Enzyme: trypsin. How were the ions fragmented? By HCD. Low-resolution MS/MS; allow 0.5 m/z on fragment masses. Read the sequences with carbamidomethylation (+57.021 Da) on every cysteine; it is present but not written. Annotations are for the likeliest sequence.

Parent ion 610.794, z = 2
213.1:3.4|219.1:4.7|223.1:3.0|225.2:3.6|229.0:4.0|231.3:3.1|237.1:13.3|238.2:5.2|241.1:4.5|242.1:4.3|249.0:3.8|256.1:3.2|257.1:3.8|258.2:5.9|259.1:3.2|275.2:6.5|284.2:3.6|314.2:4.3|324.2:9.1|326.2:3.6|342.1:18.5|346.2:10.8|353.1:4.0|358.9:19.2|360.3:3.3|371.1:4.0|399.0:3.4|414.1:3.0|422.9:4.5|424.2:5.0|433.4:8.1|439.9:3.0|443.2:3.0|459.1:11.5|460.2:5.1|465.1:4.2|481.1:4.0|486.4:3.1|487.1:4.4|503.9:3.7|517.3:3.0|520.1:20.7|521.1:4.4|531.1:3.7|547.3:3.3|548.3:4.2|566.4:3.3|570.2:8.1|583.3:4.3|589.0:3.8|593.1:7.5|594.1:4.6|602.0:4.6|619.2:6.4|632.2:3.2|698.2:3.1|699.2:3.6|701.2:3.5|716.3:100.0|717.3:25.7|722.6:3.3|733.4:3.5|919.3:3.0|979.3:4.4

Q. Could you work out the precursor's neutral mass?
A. By the relation M = (m/z − 1.00728) × 2, M is 1219.573 Da.

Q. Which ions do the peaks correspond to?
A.
mz,ion
275.2,y(2) +QK
346.2,y(3) +A
433.4,y(4) +S
520.1,y(5) +S
619.2,y(6) +V
716.3,y(7) +P
358.9,y(7)(2+)
241.1,b(2) +(pyro)-QE
342.1,b(3) +T
701.2,b(6) +YPV
257.1,y(2)-18
258.2,y(2)-17
223.1,b(2)-18
324.2,b(3)-18
487.1,b(4)-18
213.1,a(2)
314.2,a(3)
521.1,y(5) M+1
717.3,y(7) M+1

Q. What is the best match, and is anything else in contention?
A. (pyro)-QETYPVSSAQK [99%]

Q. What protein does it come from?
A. Plipastatin synthase subunit A (ppsA, P39845), residues 1049 to 1059 (not unique: other genes encoding it, 2).

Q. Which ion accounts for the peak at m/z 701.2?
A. The peak at m/z 701.2 is b(6): the first 6 residues (QETYPV), charge 1+.